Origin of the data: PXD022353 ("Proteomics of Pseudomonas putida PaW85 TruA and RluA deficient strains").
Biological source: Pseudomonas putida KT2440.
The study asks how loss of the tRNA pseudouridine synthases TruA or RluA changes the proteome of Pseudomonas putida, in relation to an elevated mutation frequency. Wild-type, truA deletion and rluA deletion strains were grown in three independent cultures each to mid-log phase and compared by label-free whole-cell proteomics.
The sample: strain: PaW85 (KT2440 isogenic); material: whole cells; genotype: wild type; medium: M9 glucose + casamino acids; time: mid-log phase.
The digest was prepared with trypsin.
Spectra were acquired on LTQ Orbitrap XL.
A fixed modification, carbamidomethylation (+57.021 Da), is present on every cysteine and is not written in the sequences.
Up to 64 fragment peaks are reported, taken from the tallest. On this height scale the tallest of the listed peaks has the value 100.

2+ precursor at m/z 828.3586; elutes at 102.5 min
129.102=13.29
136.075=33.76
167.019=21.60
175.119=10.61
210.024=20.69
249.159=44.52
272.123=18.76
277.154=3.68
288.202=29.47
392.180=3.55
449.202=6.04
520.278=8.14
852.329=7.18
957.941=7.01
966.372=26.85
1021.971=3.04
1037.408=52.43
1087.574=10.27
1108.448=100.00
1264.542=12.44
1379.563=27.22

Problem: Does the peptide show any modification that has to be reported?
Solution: Modifications to report: none.

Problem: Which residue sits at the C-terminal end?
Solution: The residue is arginine (R).

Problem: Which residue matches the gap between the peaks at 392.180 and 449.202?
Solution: Gap of 57.022 observed, consistent with residue mass 57.021 for glycine (G).

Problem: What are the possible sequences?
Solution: LYDGVAANCECDLR (85%) or LYDGVAANCECDIR (15%)
Leucine and isoleucine cannot be told apart here.

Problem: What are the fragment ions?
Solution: {"immonium Y": 136.08, "y1": 175.12, "a2": 249.16, "DGV internal": 272.12, "b2": 277.15, "y2": 288.20, "b3": 392.18, "b4": 449.20, "y6": 852.33, "y7": 966.37, "y8": 1037.41, "y9": 1108.45, "y11": 1264.54, "y12": 1379.56}

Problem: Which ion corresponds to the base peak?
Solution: Assignment for m/z 1108.448: y9, i.e. the last 9 residues (AANCECDLR), charge 1+.

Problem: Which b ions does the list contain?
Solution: b2, b3 and b4.

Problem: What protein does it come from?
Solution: Glycosyltransferase (PP_4940, Q88D87), residues 18 to 31.

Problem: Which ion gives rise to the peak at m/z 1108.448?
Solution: You are looking at y9 at m/z 1108.448, which corresponds to the last 9 residues (AANCECDLR), charge 1+.